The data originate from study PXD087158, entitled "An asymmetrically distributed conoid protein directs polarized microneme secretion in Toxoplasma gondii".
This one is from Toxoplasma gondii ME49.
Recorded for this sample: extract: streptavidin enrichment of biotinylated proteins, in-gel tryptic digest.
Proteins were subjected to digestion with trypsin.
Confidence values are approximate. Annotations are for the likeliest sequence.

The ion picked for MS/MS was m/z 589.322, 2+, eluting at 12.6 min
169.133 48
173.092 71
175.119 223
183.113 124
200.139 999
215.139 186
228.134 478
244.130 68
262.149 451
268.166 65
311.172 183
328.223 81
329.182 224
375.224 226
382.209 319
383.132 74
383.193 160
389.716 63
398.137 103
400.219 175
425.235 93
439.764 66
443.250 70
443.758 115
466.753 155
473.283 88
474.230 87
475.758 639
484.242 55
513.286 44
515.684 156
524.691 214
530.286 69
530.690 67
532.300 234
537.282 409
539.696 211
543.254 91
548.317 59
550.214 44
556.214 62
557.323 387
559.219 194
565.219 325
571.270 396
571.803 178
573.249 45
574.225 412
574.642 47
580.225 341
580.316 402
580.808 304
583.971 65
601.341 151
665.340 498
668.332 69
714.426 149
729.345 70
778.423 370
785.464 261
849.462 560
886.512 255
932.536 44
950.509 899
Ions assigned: 173.092 (int TA), 175.119 (y1), 200.139 (a2), 215.139 (int LT), 228.134 (b2), 311.172 (b3-H2O), 329.182 (b3), 382.209 (b4-H2O), 383.193 (b4-NH3), 389.716 (y6²⁺), 400.219 (b4), 425.235 (y7²⁺), 443.758 (y8-CH4SO²⁺), 466.753 (y8-H2O²⁺), 473.283 (y4-CH4SO), 475.758 (y8²⁺), 532.300 (y9²⁺), 537.282 (y4), 557.323 (p-CH4SO²⁺), 580.316 (p-H2O²⁺), 580.808 (p-NH3²⁺), 601.341 (y5-CH4SO), 665.340 (y5), 714.426 (y6-CH4SO), 778.423 (y6), 785.464 (y7-CH4SO), 849.462 (y7), 886.512 (y8-CH4SO), 950.509 (y8)
Sequence: NLTAIQSM[Oxidation]KR
P(correct): 99%
Runners-up: nothing close
PTMs: oxidation on M8
Elemental formula: C48H88N16O16S
Explained intensity: 66%
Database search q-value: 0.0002
Protein: Aromatic and large neutral amino acid transporter 5-3 (ApiAT5-3, A0A7J6K338)
Species: Toxoplasma gondii
Neutral mass: 1176.629 Da